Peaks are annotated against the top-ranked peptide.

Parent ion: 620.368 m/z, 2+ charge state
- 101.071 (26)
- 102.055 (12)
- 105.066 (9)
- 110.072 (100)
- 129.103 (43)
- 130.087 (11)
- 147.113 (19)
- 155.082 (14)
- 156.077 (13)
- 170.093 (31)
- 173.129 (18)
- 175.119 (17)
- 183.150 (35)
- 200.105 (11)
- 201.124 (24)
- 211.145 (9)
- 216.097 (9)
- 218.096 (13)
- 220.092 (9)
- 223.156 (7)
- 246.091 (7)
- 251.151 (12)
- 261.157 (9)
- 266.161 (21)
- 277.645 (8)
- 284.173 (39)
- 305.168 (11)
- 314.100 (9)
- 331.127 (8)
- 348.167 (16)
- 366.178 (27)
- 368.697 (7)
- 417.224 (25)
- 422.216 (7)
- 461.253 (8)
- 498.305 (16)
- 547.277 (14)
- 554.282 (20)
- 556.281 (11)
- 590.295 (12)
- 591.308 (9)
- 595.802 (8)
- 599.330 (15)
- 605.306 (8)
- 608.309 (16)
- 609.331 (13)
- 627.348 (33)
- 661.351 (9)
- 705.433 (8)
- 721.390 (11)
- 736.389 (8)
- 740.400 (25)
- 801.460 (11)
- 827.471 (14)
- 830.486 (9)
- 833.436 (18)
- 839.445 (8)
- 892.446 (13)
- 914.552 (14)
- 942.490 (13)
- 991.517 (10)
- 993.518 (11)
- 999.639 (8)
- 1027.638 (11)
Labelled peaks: 147.113 = y1 +K | 261.157 = y2 +N | 705.433 = y6 | 422.216 = b4 | 130.087 = y1-NH3 | 129.103 = a2 | 101.071 = immonium Q | 110.072 = immonium H
Interpretation: GVQHIVVFVNK, probability 65%
Observed mass: 1238.721 Da

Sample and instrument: The sample was prepared from Saccharomyces cerevisiae. Conditions of this sample: material: mitochondria; genotype: wild type; method: Orbitrap Exploris 480, DDA positive mode. The protein sample was treated with trypsin for digestion. For these spectra the fragmentation method was HCD.